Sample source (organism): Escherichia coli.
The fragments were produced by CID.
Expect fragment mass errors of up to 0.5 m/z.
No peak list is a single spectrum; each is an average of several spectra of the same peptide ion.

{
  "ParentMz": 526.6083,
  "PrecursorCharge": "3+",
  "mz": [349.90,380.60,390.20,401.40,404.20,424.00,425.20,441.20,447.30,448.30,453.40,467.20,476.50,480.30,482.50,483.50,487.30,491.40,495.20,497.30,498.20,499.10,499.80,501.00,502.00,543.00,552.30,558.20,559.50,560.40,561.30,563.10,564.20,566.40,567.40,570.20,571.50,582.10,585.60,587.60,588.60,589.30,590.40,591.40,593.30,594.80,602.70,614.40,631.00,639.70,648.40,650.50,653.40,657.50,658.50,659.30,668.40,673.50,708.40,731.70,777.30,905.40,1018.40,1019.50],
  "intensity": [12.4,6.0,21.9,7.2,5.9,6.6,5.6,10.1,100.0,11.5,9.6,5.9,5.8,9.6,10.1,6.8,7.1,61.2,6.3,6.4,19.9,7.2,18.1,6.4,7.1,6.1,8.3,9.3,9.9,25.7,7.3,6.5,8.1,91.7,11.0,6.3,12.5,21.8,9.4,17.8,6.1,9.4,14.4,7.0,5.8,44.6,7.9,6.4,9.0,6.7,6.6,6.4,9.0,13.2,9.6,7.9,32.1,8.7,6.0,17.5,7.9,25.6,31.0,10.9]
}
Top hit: AANM(+15.99)PLYQLLGGASR
Posterior probability: 0.99
Elemental formula: C68H112N20O21S
Monoisotopic mass: 1576.8032 Da
Share of listed intensity explained: 44%
Cleavages seen: 6 of 14
Protein match: Starvation-sensing protein RspA (rspA, P38104)
Organism: Escherichia coli
Order not shown by the fragments: A1-M4, P5-Y7, G12-R15
Peak labels: y4 = 390.20; y5 = 447.30; y6 = 560.40; y7 = 673.50; y8 2+ = 401.40; b4 = 404.20; b7 = 777.30; b8 = 905.40; b8 2+ = 453.40; b9 = 1018.40; b10 2+ = 566.40; b11 2+ = 594.80; y5 isotope = 448.30; y6 isotope = 561.30; b9 isotope = 1019.50